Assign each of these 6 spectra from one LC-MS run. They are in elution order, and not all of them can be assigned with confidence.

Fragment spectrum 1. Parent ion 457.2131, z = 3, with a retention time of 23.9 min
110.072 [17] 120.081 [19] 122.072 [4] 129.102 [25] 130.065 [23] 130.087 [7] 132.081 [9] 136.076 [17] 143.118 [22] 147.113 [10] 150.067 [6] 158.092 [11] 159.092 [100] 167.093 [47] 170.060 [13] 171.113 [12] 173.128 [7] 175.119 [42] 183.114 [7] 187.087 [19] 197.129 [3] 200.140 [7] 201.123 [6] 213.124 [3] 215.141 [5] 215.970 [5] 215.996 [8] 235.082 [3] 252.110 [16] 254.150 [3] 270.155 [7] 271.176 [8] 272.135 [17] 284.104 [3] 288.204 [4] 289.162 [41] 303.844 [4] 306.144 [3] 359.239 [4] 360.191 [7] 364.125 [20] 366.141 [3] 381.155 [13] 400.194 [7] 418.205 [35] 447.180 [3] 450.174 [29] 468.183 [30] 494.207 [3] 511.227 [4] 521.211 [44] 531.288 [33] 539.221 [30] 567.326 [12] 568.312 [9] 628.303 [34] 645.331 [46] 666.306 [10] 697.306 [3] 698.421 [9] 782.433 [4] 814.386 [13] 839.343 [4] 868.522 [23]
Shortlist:
1. (+57.02)-HGESAWNLENR | 0.70
Annotation:
110.072 [17](immonium H) 120.081 [19](unknown) 122.072 [4](unknown) 129.102 [25](unknown) 130.065 [23](unknown) 130.087 [7](unknown) 132.081 [9](unknown) 136.076 [17](unknown) 143.118 [22](unknown) 147.113 [10](unknown) 150.067 [6](unknown) 158.092 [11](y1-NH3) 159.092 [100](immonium W) 167.093 [47](a1) 170.060 [13](unknown) 171.113 [12](unknown) 173.128 [7](unknown) 175.119 [42](y1) 183.114 [7](unknown) 187.087 [19](unknown) 197.129 [3](unknown) 200.140 [7](unknown) 201.123 [6](unknown) 213.124 [3](unknown) 215.141 [5](unknown) 215.970 [5](unknown) 215.996 [8](unknown) 235.082 [3](unknown) 252.110 [16](b2) 254.150 [3](unknown) 270.155 [7](unknown) 271.176 [8](unknown) 272.135 [17](y2-NH3) 284.104 [3](unknown) 288.204 [4](unknown) 289.162 [41](y2) 303.844 [4](unknown) 306.144 [3](unknown) 359.239 [4](unknown) 360.191 [7](unknown) 364.125 [20](unknown) 366.141 [3](unknown) 381.155 [13](b3) 400.194 [7](y3-H2O) 418.205 [35](y3) 447.180 [3](unknown) 450.174 [29](b4-H2O) 468.183 [30](b4) 494.207 [3](unknown) 511.227 [4](a5) 521.211 [44](b5-H2O) 531.288 [33](y4) 539.221 [30](b5) 567.326 [12](unknown) 568.312 [9](unknown) 628.303 [34](y5-NH3) 645.331 [46](y5) 666.306 [10](unknown) 697.306 [3](unknown) 698.421 [9](unknown) 782.433 [4](unknown) 814.386 [13](y6-NH3) 839.343 [4](b7) 868.522 [23](unknown)

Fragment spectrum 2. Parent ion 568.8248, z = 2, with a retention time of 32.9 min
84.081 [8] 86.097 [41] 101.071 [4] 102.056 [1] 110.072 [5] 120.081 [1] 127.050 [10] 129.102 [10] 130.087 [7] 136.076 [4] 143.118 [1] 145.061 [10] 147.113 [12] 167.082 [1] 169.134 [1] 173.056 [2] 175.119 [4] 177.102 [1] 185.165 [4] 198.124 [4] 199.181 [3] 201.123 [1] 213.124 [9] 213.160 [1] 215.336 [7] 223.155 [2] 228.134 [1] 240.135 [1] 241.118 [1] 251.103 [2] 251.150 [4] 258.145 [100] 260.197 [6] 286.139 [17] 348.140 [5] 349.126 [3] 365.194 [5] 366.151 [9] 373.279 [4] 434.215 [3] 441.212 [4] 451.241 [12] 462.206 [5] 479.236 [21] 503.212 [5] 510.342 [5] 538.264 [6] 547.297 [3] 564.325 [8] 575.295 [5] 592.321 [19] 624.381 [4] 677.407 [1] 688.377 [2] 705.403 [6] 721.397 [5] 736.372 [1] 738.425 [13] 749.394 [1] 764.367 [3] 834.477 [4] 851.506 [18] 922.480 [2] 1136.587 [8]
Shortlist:
1. (+57.02)-DLLNNHILK | 0.85
Elemental formula: C50H85N15O15 | Backbone bonds with an ion: 8 of 8 | Source protein: Transforming growth factor-beta-induced protein ig-h3 (Tgfbi, P82198) | Protein's organism: Mus musculus | Residues the ladder does not order: none
Annotation:
84.081 [8](immonium K-NH3) 86.097 [41](immonium L/I) 101.071 [4](unknown) 102.056 [1](unknown) 110.072 [5](immonium H) 120.081 [1](unknown) 127.050 [10](unknown) 129.102 [10](y1-H2O) 130.087 [7](y1-NH3) 136.076 [4](unknown) 143.118 [1](unknown) 145.061 [10](a1) 147.113 [12](y1) 167.082 [1](unknown) 169.134 [1](unknown) 173.056 [2](b1) 175.119 [4](unknown) 177.102 [1](unknown) 185.165 [4](unknown) 198.124 [4](unknown) 199.181 [3](unknown) 201.123 [1](unknown) 213.124 [9](unknown) 213.160 [1](unknown) 215.336 [7](unknown) 223.155 [2](int HI-CO) 228.134 [1](int LN) 240.135 [1](unknown) 241.118 [1](unknown) 251.103 [2](unknown) 251.150 [4](int HI) 258.145 [100](a2) 260.197 [6](y2) 286.139 [17](b2) 348.140 [5](unknown) 349.126 [3](unknown) 365.194 [5](int NHI) 366.151 [9](int NNH) 373.279 [4](y3) 434.215 [3](unknown) 441.212 [4](unknown) 451.241 [12](unknown) 462.206 [5](unknown) 479.236 [21](int LNNH) 503.212 [5](unknown) 510.342 [5](y4) 538.264 [6](unknown) 547.297 [3](unknown) 564.325 [8](unknown) 575.295 [5](unknown) 592.321 [19](unknown) 624.381 [4](y5) 677.407 [1](unknown) 688.377 [2](unknown) 705.403 [6](unknown) 721.397 [5](y6-NH3) 736.372 [1](a6) 738.425 [13](y6) 749.394 [1](unknown) 764.367 [3](b6) 834.477 [4](y7-NH3) 851.506 [18](y7) 922.480 [2](unknown) 1136.587 [8](unknown)

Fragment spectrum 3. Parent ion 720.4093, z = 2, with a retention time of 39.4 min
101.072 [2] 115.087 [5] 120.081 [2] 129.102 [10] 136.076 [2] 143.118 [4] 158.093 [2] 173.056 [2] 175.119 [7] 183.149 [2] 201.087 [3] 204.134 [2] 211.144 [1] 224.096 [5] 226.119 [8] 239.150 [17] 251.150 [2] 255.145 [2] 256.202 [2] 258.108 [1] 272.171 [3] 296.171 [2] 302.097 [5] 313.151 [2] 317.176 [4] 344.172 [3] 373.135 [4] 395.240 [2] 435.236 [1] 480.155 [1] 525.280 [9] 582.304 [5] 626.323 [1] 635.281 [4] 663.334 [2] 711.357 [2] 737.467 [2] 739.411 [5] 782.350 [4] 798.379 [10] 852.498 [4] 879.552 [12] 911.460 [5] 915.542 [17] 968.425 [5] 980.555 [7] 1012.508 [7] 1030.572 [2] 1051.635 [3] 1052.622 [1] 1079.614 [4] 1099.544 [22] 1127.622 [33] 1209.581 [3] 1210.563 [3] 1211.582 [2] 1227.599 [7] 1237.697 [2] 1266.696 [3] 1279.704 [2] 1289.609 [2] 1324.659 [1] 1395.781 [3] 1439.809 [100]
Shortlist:
1. (+57.02)-VRPDTIIQVWR | 0.70
Annotation:
101.072 [2](immonium Q) 115.087 [5](unknown) 120.081 [2](unknown) 129.102 [10](a1) 136.076 [2](unknown) 143.118 [4](unknown) 158.093 [2](y1-NH3) 173.056 [2](unknown) 175.119 [7](y1) 183.149 [2](unknown) 201.087 [3](unknown) 204.134 [2](unknown) 211.144 [1](unknown) 224.096 [5](unknown) 226.119 [8](unknown) 239.150 [17](unknown) 251.150 [2](unknown) 255.145 [2](unknown) 256.202 [2](unknown) 258.108 [1](unknown) 272.171 [3](unknown) 296.171 [2](b2-NH3) 302.097 [5](unknown) 313.151 [2](unknown) 317.176 [4](unknown) 344.172 [3](y2-NH3) 373.135 [4](unknown) 395.240 [2](unknown) 435.236 [1](unknown) 480.155 [1](unknown) 525.280 [9](b4) 582.304 [5](unknown) 626.323 [1](b5) 635.281 [4](unknown) 663.334 [2](unknown) 711.357 [2](unknown) 737.467 [2](unknown) 739.411 [5](b6) 782.350 [4](unknown) 798.379 [10](unknown) 852.498 [4](b7) 879.552 [12](unknown) 911.460 [5](unknown) 915.542 [17](y7) 968.425 [5](unknown) 980.555 [7](b8) 1012.508 [7](unknown) 1030.572 [2](y8) 1051.635 [3](a9) 1052.622 [1](unknown) 1079.614 [4](b9) 1099.544 [22](unknown) 1127.622 [33](y9) 1209.581 [3](unknown) 1210.563 [3](unknown) 1211.582 [2](unknown) 1227.599 [7](unknown) 1237.697 [2](unknown) 1266.696 [3](y10-NH3) 1279.704 [2](unknown) 1289.609 [2](unknown) 1324.659 [1](unknown) 1395.781 [3](unknown) 1439.809 [100](parent)

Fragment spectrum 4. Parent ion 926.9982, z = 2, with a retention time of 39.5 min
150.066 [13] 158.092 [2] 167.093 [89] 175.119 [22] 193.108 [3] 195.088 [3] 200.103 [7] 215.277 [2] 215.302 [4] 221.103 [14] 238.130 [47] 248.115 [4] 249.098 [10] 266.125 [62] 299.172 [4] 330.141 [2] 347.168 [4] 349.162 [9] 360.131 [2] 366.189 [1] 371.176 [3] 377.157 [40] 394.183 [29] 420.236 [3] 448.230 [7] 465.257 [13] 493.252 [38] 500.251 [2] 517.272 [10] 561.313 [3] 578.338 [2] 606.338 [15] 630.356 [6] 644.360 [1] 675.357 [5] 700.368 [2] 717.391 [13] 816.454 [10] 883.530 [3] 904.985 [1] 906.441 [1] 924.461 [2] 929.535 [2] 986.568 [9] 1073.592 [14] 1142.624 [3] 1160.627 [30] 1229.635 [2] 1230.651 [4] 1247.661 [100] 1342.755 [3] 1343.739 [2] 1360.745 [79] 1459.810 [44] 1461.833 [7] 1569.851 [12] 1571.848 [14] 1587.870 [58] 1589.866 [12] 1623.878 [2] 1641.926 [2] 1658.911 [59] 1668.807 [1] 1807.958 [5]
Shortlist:
1. (+57.02)-HAQVISSSGIVSLGIGDR | 0.65
2. H(+57.02)AQVISSSGIVSLGIGDR | 0.20
Same sequence; the site is what is uncertain.
Source protein: Collagen alpha-3(VI) chain (Col6a3, E9PWQ3) | Protein's organism: Mus musculus
Annotation under the best match:
150.066 [13](unknown) 158.092 [2](y1-NH3) 167.093 [89](a1) 175.119 [22](y1) 193.108 [3](unknown) 195.088 [3](b1) 200.103 [7](int AQ) 215.277 [2](unknown) 215.302 [4](unknown) 221.103 [14](unknown) 238.130 [47](a2) 248.115 [4](b2-H2O) 249.098 [10](unknown) 266.125 [62](b2) 299.172 [4](int AQV) 330.141 [2](y3-NH3) 347.168 [4](y3) 349.162 [9](unknown) 360.131 [2](unknown) 366.189 [1](a3) 371.176 [3](unknown) 377.157 [40](b3-NH3) 394.183 [29](b3) 420.236 [3](unknown) 448.230 [7](unknown) 465.257 [13](a4) 493.252 [38](b4) 500.251 [2](y5-NH3) 517.272 [10](y5) 561.313 [3](unknown) 578.338 [2](a5) 606.338 [15](b5) 630.356 [6](y6) 644.360 [1](unknown) 675.357 [5](b6-H2O) 700.368 [2](y7-NH3) 717.391 [13](y7) 816.454 [10](y8) 883.530 [3](unknown) 904.985 [1](unknown) 906.441 [1](b9-H2O) 924.461 [2](b9) 929.535 [2](y9) 986.568 [9](y10) 1073.592 [14](y11) 1142.624 [3](y12-H2O) 1160.627 [30](y12) 1229.635 [2](unknown) 1230.651 [4](unknown) 1247.661 [100](y13) 1342.755 [3](unknown) 1343.739 [2](unknown) 1360.745 [79](y14) 1459.810 [44](y15) 1461.833 [7](unknown) 1569.851 [12](y16-H2O) 1571.848 [14](unknown) 1587.870 [58](y16) 1589.866 [12](unknown) 1623.878 [2](unknown) 1641.926 [2](unknown) 1658.911 [59](y17) 1668.807 [1](unknown) 1807.958 [5](unknown)

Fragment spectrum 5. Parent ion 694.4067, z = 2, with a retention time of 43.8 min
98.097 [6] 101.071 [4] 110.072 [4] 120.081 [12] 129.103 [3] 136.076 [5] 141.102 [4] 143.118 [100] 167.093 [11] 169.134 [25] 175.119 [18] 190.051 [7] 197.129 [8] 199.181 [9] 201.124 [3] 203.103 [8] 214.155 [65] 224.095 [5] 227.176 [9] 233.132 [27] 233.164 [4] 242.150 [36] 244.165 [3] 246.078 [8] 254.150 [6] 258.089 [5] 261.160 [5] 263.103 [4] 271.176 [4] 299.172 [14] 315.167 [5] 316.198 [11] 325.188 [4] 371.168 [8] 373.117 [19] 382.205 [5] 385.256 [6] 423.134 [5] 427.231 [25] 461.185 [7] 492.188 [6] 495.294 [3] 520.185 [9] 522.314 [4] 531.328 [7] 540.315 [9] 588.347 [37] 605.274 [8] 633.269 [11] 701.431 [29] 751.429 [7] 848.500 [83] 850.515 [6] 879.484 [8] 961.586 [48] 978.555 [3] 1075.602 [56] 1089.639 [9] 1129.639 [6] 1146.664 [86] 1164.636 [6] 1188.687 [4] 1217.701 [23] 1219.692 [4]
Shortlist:
1. (+57.02)-LAGQIFLGGSIVR | 0.80
Annotation:
98.097 [6](unknown) 101.071 [4](immonium Q) 110.072 [4](unknown) 120.081 [12](immonium F) 129.103 [3](unknown) 136.076 [5](unknown) 141.102 [4](unknown) 143.118 [100](a1) 167.093 [11](unknown) 169.134 [25](unknown) 175.119 [18](y1) 190.051 [7](unknown) 197.129 [8](unknown) 199.181 [9](unknown) 201.124 [3](int SI) 203.103 [8](unknown) 214.155 [65](a2) 224.095 [5](unknown) 227.176 [9](unknown) 233.132 [27](unknown) 233.164 [4](int IF-CO) 242.150 [36](b2) 244.165 [3](unknown) 246.078 [8](unknown) 254.150 [6](unknown) 258.089 [5](unknown) 261.160 [5](int IF) 263.103 [4](unknown) 271.176 [4](a3) 299.172 [14](b3) 315.167 [5](int LGGS) 316.198 [11](unknown) 325.188 [4](unknown) 371.168 [8](unknown) 373.117 [19](unknown) 382.205 [5](unknown) 385.256 [6](unknown) 423.134 [5](unknown) 427.231 [25](b4) 461.185 [7](unknown) 492.188 [6](unknown) 495.294 [3](unknown) 520.185 [9](unknown) 522.314 [4](unknown) 531.328 [7](y5) 540.315 [9](b5) 588.347 [37](y6) 605.274 [8](unknown) 633.269 [11](unknown) 701.431 [29](y7) 751.429 [7](unknown) 848.500 [83](y8) 850.515 [6](unknown) 879.484 [8](unknown) 961.586 [48](y9) 978.555 [3](unknown) 1075.602 [56](unknown) 1089.639 [9](y10) 1129.639 [6](y11-NH3) 1146.664 [86](y11) 1164.636 [6](unknown) 1188.687 [4](unknown) 1217.701 [23](y12) 1219.692 [4](unknown)

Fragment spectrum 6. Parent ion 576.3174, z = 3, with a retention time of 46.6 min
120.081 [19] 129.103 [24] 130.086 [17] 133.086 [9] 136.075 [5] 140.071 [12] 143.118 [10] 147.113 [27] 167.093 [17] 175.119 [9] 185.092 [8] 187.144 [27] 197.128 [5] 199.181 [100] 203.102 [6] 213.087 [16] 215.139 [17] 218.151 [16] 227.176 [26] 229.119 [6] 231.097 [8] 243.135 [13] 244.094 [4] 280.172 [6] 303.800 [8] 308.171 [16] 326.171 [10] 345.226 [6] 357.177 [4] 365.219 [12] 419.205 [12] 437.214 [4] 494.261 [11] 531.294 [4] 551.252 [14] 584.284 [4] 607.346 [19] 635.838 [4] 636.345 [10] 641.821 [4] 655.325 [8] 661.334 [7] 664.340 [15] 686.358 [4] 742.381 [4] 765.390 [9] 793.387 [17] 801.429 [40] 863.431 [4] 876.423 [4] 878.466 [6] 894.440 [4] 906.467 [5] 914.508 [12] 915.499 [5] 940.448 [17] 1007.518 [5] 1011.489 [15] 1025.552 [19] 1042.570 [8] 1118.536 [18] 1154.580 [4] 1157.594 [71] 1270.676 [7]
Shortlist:
1. LLETIDQLH(+57.02)LEFAK | 0.90
Elemental formula: C79H127N19O24 | Backbone bonds with an ion: 12 of 13 | Source protein: Alpha-actinin-2 (Actn2, Q9JI91) | Protein's organism: Mus musculus | Residues the ladder does not order: none
Annotation:
120.081 [19](immonium F) 129.103 [24](y1-H2O) 130.086 [17](y1-NH3) 133.086 [9](unknown) 136.075 [5](unknown) 140.071 [12](unknown) 143.118 [10](unknown) 147.113 [27](y1) 167.093 [17](unknown) 175.119 [9](unknown) 185.092 [8](unknown) 187.144 [27](int TI-CO) 197.128 [5](int TI-H2O) 199.181 [100](a2) 203.102 [6](int ET-CO) 213.087 [16](int ET-H2O) 215.139 [17](int TI) 218.151 [16](y2) 227.176 [26](b2) 229.119 [6](int ID) 231.097 [8](int ET) 243.135 [13](int LE) 244.094 [4](int DQ) 280.172 [6](unknown) 303.800 [8](unknown) 308.171 [16](int LH(+57.02)) 326.171 [10](unknown) 345.226 [6](unknown) 357.177 [4](int IDQ) 365.219 [12](y3) 419.205 [12](int H(+57.02)LE-H2O) 437.214 [4](int H(+57.02)LE) 494.261 [11](y4) 531.294 [4](unknown) 551.252 [14](unknown) 584.284 [4](int H(+57.02)LEF) 607.346 [19](y5) 635.838 [4](y10^2) 636.345 [10](unknown) 641.821 [4](unknown) 655.325 [8](unknown) 661.334 [7](unknown) 664.340 [15](unknown) 686.358 [4](y11^2) 742.381 [4](y12-NH3^2) 765.390 [9](unknown) 793.387 [17](unknown) 801.429 [40](y6) 863.431 [4](unknown) 876.423 [4](unknown) 878.466 [6](unknown) 894.440 [4](unknown) 906.467 [5](unknown) 914.508 [12](y7) 915.499 [5](unknown) 940.448 [17](unknown) 1007.518 [5](unknown) 1011.489 [15](unknown) 1025.552 [19](y8-NH3) 1042.570 [8](y8) 1118.536 [18](unknown) 1154.580 [4](unknown) 1157.594 [71](y9) 1270.676 [7](y10)

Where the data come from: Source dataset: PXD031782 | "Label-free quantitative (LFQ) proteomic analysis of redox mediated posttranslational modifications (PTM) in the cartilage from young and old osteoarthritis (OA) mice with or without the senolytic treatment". The sample was taken from Mus musculus. Sample conditions: strain: C57BL/6; material: knee joint cartilage; health: osteoarthritis (anterior cruciate ligament transection). The digest was prepared with trypsin. Run on Q Exactive HF.